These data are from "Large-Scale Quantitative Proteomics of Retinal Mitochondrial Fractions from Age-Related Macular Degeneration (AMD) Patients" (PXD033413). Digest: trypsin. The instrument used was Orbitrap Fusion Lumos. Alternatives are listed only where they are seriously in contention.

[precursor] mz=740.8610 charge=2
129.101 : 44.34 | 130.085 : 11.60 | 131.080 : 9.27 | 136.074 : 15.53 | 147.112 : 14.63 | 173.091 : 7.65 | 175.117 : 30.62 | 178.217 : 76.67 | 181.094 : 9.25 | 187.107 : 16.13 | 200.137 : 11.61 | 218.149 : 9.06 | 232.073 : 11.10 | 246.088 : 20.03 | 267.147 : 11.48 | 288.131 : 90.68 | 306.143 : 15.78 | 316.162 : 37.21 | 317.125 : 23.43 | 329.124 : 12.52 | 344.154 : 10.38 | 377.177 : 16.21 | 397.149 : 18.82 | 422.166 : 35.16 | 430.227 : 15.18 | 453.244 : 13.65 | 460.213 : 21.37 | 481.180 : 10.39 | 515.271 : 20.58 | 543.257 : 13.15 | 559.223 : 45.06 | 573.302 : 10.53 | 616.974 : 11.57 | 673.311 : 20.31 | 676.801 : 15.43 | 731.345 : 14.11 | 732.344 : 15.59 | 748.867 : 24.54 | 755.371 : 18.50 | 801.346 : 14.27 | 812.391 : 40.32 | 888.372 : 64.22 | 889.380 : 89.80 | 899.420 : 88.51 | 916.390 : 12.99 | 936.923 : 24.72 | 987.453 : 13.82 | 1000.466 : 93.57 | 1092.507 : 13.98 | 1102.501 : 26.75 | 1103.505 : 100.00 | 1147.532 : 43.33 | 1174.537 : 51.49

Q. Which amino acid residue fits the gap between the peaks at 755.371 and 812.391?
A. The interval measures 57.020 and matches glycine (G), residue mass 57.021.

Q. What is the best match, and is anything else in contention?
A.
  VSFFTSGSENLHR	0.99

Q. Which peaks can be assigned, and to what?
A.
175.117  y1
187.107  b2
316.162  b3-H2O
732.344  p-NH3²⁺
755.371  y6
812.391  y7
899.420  y8
1000.466  y9
1147.532  y10
Another precursor seems to contribute: GTFATLSELHC[+57.0215]DK (2+, m/z 739.85): y1 147.112, b3 306.143, b4 377.177, y3 422.166, y4 559.223, y6 801.346, y7 888.372, y9 1102.501